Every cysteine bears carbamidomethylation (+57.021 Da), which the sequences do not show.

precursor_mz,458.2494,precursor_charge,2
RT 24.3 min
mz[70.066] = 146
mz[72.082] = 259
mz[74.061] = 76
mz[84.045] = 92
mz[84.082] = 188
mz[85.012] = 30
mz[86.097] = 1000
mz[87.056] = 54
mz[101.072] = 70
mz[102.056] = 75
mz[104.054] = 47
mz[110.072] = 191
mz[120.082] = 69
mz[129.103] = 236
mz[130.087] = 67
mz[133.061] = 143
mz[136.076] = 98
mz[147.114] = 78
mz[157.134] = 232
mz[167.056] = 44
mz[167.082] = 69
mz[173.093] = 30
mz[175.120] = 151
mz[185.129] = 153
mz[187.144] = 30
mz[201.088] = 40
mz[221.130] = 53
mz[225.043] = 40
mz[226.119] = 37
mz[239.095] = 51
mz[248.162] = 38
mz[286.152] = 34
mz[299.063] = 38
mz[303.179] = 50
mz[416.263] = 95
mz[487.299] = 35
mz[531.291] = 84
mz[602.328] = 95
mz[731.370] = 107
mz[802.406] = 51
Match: LAEADIQR (confidence 99%)
Elemental formula: C38H66N12O14
Calculated monoisotopic mass: 914.4821 Da
Precursor error: +2.3 ppm
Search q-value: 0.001
Source protein: Pyruvate:ferredoxin (Flavodoxin) oxidoreductase (nifJ, Q1Q552)
Location: 1172-1179
Precursor neutral mass: 914.484 Da
Interpreted peaks: 86.097: immonium L/I; 157.134: a2; 185.129: b2; 175.120: y1; 731.370: y6; 602.328: y5; 416.263: y3; 84.045: immonium E-H2O; 531.291: y4; 102.056: immonium E; 101.072: immonium Q; 802.406: y7; 303.179: y2; 201.088: int. AE; 286.152: y2-NH3; 173.093: int. AE-CO

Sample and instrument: The study's record names Candidatus Kuenenia stuttgartensis and Candidatus Brocadia sapporoensis. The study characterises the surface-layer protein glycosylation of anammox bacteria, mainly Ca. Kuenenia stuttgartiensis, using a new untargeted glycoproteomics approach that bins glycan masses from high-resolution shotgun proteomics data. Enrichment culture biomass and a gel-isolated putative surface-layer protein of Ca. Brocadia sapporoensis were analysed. Sample details: material: enrichment culture biomass. The digest was prepared with trypsin. The fragmentation method was HCD, and the measurements were made on Q Exactive.